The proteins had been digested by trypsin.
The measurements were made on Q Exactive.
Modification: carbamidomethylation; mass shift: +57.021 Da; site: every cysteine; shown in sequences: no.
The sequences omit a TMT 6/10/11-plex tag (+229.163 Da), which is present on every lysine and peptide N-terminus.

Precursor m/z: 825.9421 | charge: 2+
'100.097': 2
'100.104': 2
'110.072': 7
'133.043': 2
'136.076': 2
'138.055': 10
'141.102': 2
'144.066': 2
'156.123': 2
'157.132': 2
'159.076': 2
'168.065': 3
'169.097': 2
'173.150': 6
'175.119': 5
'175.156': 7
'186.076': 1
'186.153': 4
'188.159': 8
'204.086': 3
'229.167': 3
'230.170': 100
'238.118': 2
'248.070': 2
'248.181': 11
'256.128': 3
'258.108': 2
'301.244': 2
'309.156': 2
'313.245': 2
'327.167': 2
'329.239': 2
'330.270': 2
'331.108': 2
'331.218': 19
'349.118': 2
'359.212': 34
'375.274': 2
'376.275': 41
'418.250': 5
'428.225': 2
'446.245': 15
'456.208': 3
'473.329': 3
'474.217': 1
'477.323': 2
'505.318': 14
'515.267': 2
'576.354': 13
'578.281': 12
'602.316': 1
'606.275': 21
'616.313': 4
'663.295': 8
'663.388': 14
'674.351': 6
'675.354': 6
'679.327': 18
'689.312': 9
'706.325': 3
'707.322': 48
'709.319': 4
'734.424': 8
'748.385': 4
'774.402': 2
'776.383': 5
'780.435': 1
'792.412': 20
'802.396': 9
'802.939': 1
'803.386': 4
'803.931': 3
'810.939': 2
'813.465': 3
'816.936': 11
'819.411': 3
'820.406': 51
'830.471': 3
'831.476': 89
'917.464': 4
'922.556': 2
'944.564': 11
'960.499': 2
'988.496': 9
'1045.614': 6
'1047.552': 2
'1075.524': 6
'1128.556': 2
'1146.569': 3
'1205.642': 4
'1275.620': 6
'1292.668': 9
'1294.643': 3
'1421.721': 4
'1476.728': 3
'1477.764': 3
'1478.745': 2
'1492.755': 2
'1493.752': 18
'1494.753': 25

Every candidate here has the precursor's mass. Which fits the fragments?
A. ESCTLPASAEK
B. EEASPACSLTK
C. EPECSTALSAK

A = ESCTLPASAEK. Compare the matched b and y ions: 19 for A, 5 for B and 4 for C.

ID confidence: 0.99
Ion assignments: 230.170 [tag ion]; 831.476 [y_6]; 820.406 [b_5]; 707.322 [b_4]; 376.275 [y_1]; 359.212 [b_1]; 606.275 [b_3]; 792.412 [a_5]; 331.218 [a_1]; 679.327 [a_4]; 446.245 [b_2]; 505.318 [y_2]; 663.388 [y_4]; 576.354 [y_3]; 578.281 [a_3]; 816.936 [parent-H2O++]; 944.564 [y_7]; 802.396 [b_5-H2O]; 1292.668 [y_10]; 689.312 [b_4-H2O]; 988.496 [b_7]; 734.424 [y_5]; 1045.614 [y_8]; 1075.524 [b_8]; 418.250 [a_2]; 1205.642 [y_9]; 917.464 [b_6]; 1146.569 [b_9]; 456.208 [PASAE internal]; 256.128 [PAS internal]; 813.465 [y_6-H2O]; 169.097 [PA internal]; 349.118 [SCT internal]; 238.118 [PAS-H2O internal]; 331.108 [SCT-H2O internal]; 248.070 [SC internal]; 141.102 [PA-CO internal]; 960.499 [a_7]; 133.043 [Imm-C(cam)]; 327.167 [PASA internal]; 1128.556 [b_9-H2O]; 159.076 [AS internal]